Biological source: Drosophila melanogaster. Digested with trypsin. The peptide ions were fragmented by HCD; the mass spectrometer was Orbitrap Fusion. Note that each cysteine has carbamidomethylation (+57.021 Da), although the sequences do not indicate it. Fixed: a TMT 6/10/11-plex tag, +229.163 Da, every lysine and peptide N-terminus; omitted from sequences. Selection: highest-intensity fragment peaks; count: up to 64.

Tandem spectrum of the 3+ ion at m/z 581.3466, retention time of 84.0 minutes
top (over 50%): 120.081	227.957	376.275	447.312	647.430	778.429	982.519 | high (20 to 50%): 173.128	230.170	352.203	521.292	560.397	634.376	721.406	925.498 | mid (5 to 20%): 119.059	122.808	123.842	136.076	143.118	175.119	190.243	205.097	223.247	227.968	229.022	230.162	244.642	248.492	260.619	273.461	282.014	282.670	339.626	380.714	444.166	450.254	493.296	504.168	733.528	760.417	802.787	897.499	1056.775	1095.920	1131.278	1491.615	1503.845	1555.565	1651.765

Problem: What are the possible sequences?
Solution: YGALSGFGLSLAK
P(correct): 99%
Other contenders: none

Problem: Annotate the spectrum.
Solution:
| m/z | ion |
|---|---|
| 120.08 | imm(F) |
| 136.08 | imm(Y) |
| 205.10 | GF internal |
| 230.17 | cleaved tag |
| 376.28 | y1 |
| 447.31 | y2 |
| 450.25 | b2 |
| 493.30 | a3 |
| 521.29 | b3 |
| 560.40 | y3 |
| 634.38 | b4 |
| 647.43 | y4 |
| 721.41 | b5 |
| 760.42 | b6-H2O |
| 778.43 | b6 |
| 897.50 | a7 |
| 925.50 | b7 |
| 982.52 | b8 |

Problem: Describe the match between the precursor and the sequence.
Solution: From the calculated m/z, 581.3466, an error of 0.0 ppm follows.

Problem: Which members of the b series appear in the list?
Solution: b2, b3, b4, b5, b6, b7 and b8.

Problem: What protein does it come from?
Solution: Nedd4 family interacting protein (Ndfip, Q9VVJ5), residues 195 to 207.